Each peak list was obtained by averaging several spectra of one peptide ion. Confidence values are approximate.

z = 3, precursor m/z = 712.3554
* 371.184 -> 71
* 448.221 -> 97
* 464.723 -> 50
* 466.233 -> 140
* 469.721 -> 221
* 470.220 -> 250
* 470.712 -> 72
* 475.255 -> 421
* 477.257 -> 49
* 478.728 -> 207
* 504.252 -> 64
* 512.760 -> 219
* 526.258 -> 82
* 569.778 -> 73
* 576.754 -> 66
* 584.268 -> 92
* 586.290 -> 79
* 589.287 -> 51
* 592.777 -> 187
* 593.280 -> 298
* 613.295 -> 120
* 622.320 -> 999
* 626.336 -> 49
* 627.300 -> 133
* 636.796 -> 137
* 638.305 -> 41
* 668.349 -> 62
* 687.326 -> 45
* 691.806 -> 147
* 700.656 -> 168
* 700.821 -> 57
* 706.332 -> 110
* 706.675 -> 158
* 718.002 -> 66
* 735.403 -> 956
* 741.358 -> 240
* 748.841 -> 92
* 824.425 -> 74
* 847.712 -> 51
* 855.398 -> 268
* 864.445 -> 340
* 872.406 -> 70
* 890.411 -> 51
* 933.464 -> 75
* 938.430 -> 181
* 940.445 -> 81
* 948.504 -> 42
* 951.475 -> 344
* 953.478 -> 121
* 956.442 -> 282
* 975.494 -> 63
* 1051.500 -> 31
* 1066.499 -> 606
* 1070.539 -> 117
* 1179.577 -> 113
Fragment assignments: 475.26 = y4+ | 622.32 = y5+ +F | 735.40 = y6+ +L | 864.45 = y7+ +E | 951.48 = y8+ +S | 1066.50 = y9+ +D | 1179.58 = y10+ +L | 466.23 = b4+ | 613.30 = b5+ +F | 741.36 = b6+ +Q | 371.18 = b6++ | 855.40 = b7+ +N | 956.44 = b8+ +T | 478.73 = b8++ | 592.78 = b10++ +LD | 700.82 = b12++ +SE | 933.46 = y8-H2O+ | 890.41 = y15-H2O++ | 448.22 = b4-H2O+ | 938.43 = b8-H2O+ | 469.72 = b8-H2O++ | 526.26 = b9-H2O++ | 584.27 = b10-NH3++ | 691.81 = b12-H2O++ | 748.84 = b13-NH3++ | 706.33 = precursor-H2O+++ | 706.68 = precursor-NH3+++ | 470.22 = b8-H2O++ M+1
Top candidate: SLHQFQNTLDSELFQTAR
Reliability: almost certain
PTMs: none | Formula: C93H143N27O31 | Share of listed intensity explained: 74% | Bonds covered: 11 of 17 | Residues whose order the peaks leave open: S1-Q4, Q15-R18

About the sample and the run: Species of origin: Zea mays. Fragmentation: CID.